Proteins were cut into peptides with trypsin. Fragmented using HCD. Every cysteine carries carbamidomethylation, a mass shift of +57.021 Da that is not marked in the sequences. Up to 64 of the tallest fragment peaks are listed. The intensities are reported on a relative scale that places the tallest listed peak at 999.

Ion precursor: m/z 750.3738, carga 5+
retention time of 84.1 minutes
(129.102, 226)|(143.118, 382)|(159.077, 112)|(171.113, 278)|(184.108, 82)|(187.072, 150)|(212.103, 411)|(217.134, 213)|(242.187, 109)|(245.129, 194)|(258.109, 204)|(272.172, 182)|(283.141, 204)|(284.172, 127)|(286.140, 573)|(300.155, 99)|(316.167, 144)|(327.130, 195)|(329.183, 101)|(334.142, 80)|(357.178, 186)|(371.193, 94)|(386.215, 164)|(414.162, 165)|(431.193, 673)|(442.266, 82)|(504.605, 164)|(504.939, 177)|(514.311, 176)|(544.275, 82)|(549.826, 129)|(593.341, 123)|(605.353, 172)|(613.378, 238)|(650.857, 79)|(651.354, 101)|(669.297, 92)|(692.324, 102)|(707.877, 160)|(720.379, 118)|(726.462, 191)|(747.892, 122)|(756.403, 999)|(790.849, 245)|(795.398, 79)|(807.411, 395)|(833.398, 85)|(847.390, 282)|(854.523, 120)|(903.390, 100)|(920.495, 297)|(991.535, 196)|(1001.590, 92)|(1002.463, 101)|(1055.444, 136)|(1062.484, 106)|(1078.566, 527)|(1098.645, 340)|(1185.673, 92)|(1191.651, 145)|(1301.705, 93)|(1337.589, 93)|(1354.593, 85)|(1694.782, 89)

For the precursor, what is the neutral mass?
It is 3746.833 Da, since (m/z − 1.00728) × 5 gives that value.

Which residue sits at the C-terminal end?
Arginine [R].

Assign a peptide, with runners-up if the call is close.
LKEQECDVKDYGDLPFADIPNDSPFQIVKNPR
Match probability: 0.99

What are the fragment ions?
b2 at 242.187 | y2 at 272.172 | int(GDL) at 286.140 | int(ADI) at 300.155 | int(PFA) at 316.167 | int(PND) at 327.130 | int(FAD) at 334.142 | y3 at 386.215 | int(PNDS) at 414.162 | int(PFAD) at 431.193 | y13^3 at 504.605 | y13^3 13C at 504.939 | y4 at 514.311 | int(PFADI) at 544.275 | y9^2 at 549.826 | y10^2 at 593.341 | y5 at 613.378 | y11^2 at 650.857 | y11^2 13C at 651.354 | y12^2 at 707.877 | y6 at 726.462 | y13-NH3^2 at 747.892 | y13^2 at 756.403 | b13^2 at 790.849 | b14^2 at 847.390 | y7 at 854.523 | b7 at 903.390 | y8 at 1001.590 | b8 at 1002.463 | b18^2 at 1062.484 | y9 at 1098.645 | y10 at 1185.673